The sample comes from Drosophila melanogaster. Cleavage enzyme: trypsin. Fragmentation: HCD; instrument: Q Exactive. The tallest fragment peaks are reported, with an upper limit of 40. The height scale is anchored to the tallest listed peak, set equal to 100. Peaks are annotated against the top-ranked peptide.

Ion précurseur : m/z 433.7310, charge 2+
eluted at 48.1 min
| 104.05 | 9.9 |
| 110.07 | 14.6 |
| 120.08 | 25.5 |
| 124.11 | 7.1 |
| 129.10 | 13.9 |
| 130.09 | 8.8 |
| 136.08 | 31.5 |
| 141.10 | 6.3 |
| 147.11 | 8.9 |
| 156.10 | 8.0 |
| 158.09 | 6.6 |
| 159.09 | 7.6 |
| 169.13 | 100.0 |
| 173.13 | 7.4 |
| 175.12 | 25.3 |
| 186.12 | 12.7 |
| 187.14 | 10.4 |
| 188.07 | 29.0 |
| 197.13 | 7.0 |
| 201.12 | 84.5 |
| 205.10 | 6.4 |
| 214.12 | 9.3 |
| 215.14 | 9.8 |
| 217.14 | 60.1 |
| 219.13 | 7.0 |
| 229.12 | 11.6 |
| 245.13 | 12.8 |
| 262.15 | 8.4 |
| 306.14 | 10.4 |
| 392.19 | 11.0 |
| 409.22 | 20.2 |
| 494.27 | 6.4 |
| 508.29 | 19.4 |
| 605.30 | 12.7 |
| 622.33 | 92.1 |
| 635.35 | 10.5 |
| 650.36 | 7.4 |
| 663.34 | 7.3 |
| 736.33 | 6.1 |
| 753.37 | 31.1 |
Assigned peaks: 175.12 (y1), 262.15 (y2), 409.22 (y3), 508.29 (y4), 622.33 (y5), 753.37 (y6), 245.13 (b2), 158.09 (y1-NH3), 392.19 (y3-NH3), 217.14 (a2), 186.12 (int NV-CO), 214.12 (int NV), 104.05 (immonium M), 120.08 (immonium F)
Possible identities:
  LMNVFSR (confidence 99%)
Formula: C38H63N11O10S; Precursor mass error: -0.6 ppm; Bonds covered: 6 of 6; Species: Drosophila melanogaster; Order not shown by the fragments: none